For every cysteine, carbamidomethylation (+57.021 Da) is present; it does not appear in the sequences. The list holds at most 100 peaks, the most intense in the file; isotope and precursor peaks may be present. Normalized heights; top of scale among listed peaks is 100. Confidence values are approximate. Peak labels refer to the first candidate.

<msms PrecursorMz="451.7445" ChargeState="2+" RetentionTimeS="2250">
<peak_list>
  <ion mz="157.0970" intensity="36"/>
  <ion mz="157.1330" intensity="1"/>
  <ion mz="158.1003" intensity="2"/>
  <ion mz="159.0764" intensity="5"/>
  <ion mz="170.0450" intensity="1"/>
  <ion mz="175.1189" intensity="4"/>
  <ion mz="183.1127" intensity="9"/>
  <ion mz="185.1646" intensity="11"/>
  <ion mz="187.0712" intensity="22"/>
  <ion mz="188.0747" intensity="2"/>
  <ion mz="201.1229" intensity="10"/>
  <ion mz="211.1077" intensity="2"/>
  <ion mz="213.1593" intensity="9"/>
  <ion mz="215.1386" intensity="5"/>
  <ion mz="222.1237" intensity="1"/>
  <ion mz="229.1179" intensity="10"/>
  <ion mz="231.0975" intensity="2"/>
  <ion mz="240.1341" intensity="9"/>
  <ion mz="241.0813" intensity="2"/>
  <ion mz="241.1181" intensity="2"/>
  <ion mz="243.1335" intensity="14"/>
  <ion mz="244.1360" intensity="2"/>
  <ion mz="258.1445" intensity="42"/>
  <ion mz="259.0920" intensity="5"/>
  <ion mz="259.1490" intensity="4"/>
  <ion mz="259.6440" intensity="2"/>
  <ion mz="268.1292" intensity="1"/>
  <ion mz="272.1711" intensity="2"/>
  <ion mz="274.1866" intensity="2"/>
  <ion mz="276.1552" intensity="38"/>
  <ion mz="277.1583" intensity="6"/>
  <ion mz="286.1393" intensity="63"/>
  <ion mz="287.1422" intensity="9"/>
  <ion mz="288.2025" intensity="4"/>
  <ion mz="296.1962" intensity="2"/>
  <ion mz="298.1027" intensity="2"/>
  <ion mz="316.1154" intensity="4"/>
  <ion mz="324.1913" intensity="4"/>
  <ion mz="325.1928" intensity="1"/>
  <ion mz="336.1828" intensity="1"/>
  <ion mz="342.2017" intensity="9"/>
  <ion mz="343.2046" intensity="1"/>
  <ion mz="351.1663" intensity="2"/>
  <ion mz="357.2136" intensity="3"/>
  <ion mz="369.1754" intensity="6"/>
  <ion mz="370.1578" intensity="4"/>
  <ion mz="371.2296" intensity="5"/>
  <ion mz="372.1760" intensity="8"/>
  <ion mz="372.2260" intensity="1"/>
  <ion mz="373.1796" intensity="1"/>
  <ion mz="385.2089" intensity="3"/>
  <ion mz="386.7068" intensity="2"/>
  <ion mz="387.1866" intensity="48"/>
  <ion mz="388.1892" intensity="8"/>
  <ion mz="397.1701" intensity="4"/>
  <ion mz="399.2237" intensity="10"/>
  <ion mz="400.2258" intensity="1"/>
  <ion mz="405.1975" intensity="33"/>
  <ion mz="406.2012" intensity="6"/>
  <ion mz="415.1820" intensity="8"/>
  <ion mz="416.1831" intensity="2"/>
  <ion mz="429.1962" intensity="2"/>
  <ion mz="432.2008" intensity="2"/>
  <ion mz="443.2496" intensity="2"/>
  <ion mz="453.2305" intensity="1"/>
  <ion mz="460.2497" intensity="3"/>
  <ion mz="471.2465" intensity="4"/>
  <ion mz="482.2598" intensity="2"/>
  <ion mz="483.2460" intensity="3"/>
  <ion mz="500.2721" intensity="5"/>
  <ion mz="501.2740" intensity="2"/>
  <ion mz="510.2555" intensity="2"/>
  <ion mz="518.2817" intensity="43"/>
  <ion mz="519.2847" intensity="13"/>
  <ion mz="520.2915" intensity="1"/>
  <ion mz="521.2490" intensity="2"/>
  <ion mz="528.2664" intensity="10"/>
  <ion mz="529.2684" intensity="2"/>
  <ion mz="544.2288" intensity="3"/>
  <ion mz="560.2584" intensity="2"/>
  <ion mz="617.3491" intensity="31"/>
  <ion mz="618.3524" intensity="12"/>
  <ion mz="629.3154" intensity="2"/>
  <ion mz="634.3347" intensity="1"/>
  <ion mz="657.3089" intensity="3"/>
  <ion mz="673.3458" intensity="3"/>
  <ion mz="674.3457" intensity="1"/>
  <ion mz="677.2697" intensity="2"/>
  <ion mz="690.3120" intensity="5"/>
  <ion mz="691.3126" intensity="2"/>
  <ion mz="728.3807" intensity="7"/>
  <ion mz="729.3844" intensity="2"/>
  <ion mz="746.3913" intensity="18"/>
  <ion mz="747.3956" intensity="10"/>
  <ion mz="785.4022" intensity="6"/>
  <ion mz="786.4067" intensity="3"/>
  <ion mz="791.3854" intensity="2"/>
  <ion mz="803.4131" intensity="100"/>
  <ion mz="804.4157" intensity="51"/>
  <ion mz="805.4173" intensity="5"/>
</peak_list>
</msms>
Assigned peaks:
276.1552 → y2+ +EK
405.1975 → y3+ +E
518.2817 → y4+ +I
259.6440 → y4++
617.3491 → y5+ +V
746.3913 → y6+ +E
803.4131 → y7+ +G
157.0970 → b2+ +VG
286.1393 → b3+ +E
385.2089 → b4+ +V
387.1866 → y3-H2O+
500.2721 → y4-H2O+
728.3807 → y6-H2O+
785.4022 → y7-H2O+
268.1292 → b3-H2O+
258.1445 → a3+
357.2136 → a4+
159.0764 → internal-GE-CO
185.1646 → internal-VI-CO
187.0712 → internal-GE
201.1229 → internal-EV-CO
211.1077 → internal-EV-H2O
213.1593 → internal-VI
215.1386 → internal-IE-CO
229.1179 → internal-EV
231.0975 → internal-EE-CO
241.0813 → internal-EE-H2O
243.1335 → internal-IE
259.0920 → internal-EE
324.1913 → internal-EVI-H2O
342.2017 → internal-EVI
372.1760 → internal-IEE
399.2237 → internal-GEVI
471.2465 → internal-EVIE
158.1003 → b2+ isotope
188.0747 → internal-GE isotope
244.1360 → internal-IE isotope
259.1490 → a3+ isotope
277.1583 → y2+ isotope
287.1422 → b3+ isotope
325.1928 → internal-EVI-H2O isotope
343.2046 → internal-EVI isotope
373.1796 → internal-IEE isotope
388.1892 → y3-H2O+ isotope
400.2258 → internal-GEVI isotope
406.2012 → y3+ isotope
501.2740 → y4-H2O+ isotope
519.2847 → y4+ isotope
520.2915 → y4+ 2nd isotope
618.3524 → y5+ isotope
729.3844 → y6-H2O+ isotope
747.3956 → y6+ isotope
786.4067 → y7-H2O+ isotope
804.4157 → y7+ isotope
805.4173 → y7+ 2nd isotope
Candidates:
1. VGEVIEEK	0.99
PTMs: none
Calculated monoisotopic mass: 901.4757 Da
Bond coverage: 6 of 7
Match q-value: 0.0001
Protein: Transcription termination/antitermination protein NusA (nusA, Q9HV54)
Location: 91-98
Taxon: Pseudomonas aeruginosa

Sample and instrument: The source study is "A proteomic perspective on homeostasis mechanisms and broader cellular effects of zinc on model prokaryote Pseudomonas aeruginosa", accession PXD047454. The analysed material came from Pseudomonas aeruginosa PAO1. Recorded for this sample: material: cells; medium: M9 minimal medium; time: 16 h (mid-log phase). Proteolysis was carried out with trypsin. Analysis was carried out on Q Exactive.